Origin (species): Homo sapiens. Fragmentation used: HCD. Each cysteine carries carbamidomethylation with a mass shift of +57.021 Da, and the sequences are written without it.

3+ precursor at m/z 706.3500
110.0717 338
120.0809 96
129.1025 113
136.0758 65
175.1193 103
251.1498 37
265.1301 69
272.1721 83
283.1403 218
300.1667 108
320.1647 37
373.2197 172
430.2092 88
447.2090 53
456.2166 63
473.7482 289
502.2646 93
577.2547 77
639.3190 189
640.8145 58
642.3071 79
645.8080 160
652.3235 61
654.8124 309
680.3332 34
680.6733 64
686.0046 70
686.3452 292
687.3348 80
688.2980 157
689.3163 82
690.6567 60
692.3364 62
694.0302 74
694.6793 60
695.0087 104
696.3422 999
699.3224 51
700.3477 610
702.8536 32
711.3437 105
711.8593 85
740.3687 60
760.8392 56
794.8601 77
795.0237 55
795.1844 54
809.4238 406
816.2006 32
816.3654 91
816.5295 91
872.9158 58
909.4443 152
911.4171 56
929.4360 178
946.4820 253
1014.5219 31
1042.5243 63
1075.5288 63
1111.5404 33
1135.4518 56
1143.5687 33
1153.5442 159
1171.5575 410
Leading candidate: [Acetyl]-TRPTETSNLEHLGHETPR (very high, 99%)
Molecular formula: C88H141N29O32; Calculated monoisotopic mass: 2116.0297 Da; Precursor error: -0.7 ppm; Cleavages seen: 11 of 17; From protein: N-acetylglucosamine-1-phosphotransferase subunit gamma (GNPTG, Q9UJJ9); Protein positions: 271-288; Neutral mass: 2116.028 Da; Order not shown by the fragments: T1-R2, P3-N8
Marked peaks: 110.0717 immonium H, 175.1193 y1, 251.1498 internal HL, 272.1721 y2, 283.1403 b2-NH3, 300.1667 b2, 320.1647 y5++, 373.2197 y3, 456.2166 b8-H2O++, 473.7482 y8++, 502.2646 y4, 639.3190 y5, 645.8080 b11-H2O++, 654.8124 b11++, 686.3452 y12-H2O++, 696.3422 y6, 700.3477 precursor-H2O+++, 809.4238 y7, 872.9158 b15++, 909.4443 y16++, 911.4171 b8-H2O, 929.4360 b8, 946.4820 y8, 1014.5219 a9, 1042.5243 b9, 1075.5288 y9, 1143.5687 a10, 1153.5442 b10-H2O, 1171.5575 b10